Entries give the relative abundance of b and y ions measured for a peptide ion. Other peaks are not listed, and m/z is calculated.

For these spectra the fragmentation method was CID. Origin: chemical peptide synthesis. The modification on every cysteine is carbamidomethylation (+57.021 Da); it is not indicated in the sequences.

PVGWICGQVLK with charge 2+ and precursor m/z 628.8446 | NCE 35
(197.128,106) <b2>, (254.150,151) <b3>, (260.197,121) <y2>, (352.692,30) <y6++>
(359.265,151) <y3>, (409.234,30) <y7++>, (440.229,333) <b4>, (487.324,61) <y4>
(502.273,76) <y8++>, (530.784,61) <y9++>, (544.345,182) <y5>, (553.313,379) <b5>
(580.318,151) <y10++>, (704.376,561) <y6>, (713.344,121) <b6>, (770.365,15) <b7>
(817.460,773) <y7>, (898.424,106) <b8>, (997.492,151) <b9>, (1003.539,182) <y8>
(1060.561,1000) <y9>, (1110.576,227) <b10>, (1159.629,61) <y10>

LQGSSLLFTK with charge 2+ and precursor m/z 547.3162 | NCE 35
(242.150,270) <b2>, (248.160,40) <y2>, (299.171,20) <b3>, (386.203,20) <b4>
(395.229,70) <y3>, (473.235,10) <b5>, (490.774,150) <y9++>, (508.313,60) <y4>
(621.397,30) <y5>, (699.404,20) <b7>, (708.429,40) <y6>, (795.461,50) <y7>
(846.472,30) <b8>, (852.483,1000) <y8>, (947.520,10) <b9>, (980.541,20) <y9>

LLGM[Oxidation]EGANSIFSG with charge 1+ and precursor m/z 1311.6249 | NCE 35
(423.224,20) <y4>, (431.232,20) <b4>, (560.275,40) <b5>, (617.296,30) <b6>
(624.299,130) <y6>, (688.333,160) <b7>, (695.336,40) <y7>, (752.357,100) <y8>
(802.376,310) <b8>, (881.400,120) <y9>, (889.408,310) <b9>, (1002.492,910) <b10>
(1028.435,60) <y10>, (1085.457,1000) <y11>, (1149.561,710) <b11>, (1198.541,60) <y12>
(1236.593,570) <b12>